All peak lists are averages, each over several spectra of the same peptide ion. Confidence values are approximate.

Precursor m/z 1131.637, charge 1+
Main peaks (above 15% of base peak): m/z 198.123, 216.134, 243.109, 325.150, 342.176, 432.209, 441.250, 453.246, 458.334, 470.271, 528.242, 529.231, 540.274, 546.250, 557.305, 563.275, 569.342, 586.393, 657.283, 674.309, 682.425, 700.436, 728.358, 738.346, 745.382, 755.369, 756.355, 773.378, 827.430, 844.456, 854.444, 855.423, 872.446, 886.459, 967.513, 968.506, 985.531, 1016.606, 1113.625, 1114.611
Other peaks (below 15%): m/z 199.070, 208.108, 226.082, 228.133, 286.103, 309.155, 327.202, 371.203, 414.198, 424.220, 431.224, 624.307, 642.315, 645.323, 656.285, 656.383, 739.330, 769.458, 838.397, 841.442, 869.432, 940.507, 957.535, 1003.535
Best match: DTSKNQVVLK
Match probability: 99%
Other contenders: none close
Modified residues: none
Chemical formula: C48H86N14O17
Intensity explained: 74%
Bond coverage: 7 of 9
Order not shown by the fragments: T2-K4
Peak identities:
b7 773.378
b8 872.446
b6 674.309
b9 985.531
NQV internal 342.176
precursor-NH3 1114.611
b7-NH3 756.355
NQ internal 243.109
SK internal 216.134
b5 546.250
y6 700.436
a7 745.382
b5-H2O 528.242
b8-NH3 855.423
y5 586.393
y9 1016.606
b7-H2O 755.369
b9-NH3 968.506
b6-NH3 657.283
precursor-H2O 1113.625
NQVV internal 441.250
y4 458.334
b4 432.209
a8 844.456
SK-H2O internal 198.123
KNQV internal 470.271
b9-H2O 967.513
QVV internal 327.202
QV internal 228.133
TSKN internal 431.224
a9 957.535
KNQ internal 371.203

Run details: MS2 fragmentation method: HCD.